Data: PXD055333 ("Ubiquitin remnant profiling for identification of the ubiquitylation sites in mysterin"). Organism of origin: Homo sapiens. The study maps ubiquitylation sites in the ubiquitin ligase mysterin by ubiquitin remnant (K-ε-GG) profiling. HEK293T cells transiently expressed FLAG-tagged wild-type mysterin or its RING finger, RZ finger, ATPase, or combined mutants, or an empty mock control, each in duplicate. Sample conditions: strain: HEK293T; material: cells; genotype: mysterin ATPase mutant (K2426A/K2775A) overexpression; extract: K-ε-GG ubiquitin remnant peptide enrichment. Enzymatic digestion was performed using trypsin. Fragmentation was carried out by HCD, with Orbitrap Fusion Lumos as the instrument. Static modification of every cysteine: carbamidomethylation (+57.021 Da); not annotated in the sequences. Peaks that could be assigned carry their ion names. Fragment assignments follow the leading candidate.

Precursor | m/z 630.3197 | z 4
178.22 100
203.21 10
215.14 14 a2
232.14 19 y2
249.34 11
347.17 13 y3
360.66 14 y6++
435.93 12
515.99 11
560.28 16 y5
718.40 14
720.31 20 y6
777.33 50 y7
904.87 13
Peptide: ELSGTIK[GG]EILGTAQSVGCNVDGR (confidence 0.60)
Precursor neutral mass: 2517.250 Da